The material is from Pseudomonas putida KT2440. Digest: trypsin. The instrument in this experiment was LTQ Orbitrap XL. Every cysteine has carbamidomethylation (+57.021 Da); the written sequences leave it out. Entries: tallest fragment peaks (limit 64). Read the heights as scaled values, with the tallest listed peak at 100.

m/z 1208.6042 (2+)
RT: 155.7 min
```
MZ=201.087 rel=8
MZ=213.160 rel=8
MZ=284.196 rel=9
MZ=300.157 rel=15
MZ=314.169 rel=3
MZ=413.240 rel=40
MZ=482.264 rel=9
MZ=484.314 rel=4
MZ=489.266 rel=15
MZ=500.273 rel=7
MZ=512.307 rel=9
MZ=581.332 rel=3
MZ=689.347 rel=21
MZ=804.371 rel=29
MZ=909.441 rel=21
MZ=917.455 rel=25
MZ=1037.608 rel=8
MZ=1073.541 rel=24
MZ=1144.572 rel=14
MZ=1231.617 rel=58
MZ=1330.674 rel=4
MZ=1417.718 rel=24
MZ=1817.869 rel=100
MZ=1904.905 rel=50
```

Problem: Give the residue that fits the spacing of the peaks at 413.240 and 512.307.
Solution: Gap: 99.067 | Match: valine (V) | Residue mass: 99.068

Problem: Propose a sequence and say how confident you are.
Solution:
  VLAEVSPSSESVSAGVIDAEVQDK - 0.99

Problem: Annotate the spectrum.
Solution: y18+ = 1817.869 | y12+ = 1231.617 | y19+ = 1904.905 | b4+ = 413.240 | y7+ = 804.371 | y8+ = 917.455 | y14+ = 1417.718 | y10+ = 1073.541 | y6+ = 689.347 | y18++ = 909.441 | y4+ = 489.266 | internal AEV = 300.157 | y11+ = 1144.572 | b3+ = 284.196 | b5+ = 512.307 | internal AE = 201.087 | b2+ = 213.160 | y13+ = 1330.674 | a5+ = 484.314 | internal LAE = 314.169 | b6-H2O+ = 581.332